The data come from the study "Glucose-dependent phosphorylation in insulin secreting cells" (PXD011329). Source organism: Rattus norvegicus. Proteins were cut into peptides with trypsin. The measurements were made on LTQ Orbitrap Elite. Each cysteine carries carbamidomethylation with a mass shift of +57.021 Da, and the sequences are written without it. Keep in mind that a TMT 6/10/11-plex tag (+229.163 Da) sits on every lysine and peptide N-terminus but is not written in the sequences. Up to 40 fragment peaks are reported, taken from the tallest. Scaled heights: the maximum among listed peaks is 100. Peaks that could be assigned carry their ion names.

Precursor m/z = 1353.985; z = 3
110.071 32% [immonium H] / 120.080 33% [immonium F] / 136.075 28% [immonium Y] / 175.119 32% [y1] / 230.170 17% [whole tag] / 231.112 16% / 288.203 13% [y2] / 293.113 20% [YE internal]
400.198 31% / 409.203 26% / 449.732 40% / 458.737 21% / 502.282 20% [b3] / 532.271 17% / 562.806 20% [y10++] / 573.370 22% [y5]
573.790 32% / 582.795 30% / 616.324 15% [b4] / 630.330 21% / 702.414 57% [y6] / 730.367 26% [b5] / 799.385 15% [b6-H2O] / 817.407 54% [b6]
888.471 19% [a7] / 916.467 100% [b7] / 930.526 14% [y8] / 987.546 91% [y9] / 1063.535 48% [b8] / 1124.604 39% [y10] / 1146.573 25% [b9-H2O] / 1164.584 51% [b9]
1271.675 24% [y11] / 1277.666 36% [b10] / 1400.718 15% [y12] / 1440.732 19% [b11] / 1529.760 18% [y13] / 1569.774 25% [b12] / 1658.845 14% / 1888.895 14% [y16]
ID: SGQNNSVFTLYELTSGEDTEEEEFHGLDEATLLR 99%
Formula: C172[13C]4H268N43[15N]O66; Taxon: Rattus norvegicus; Stretches of unproven order: S1-Q3, L13-D18, T19-E21, L27-D28, A30-L32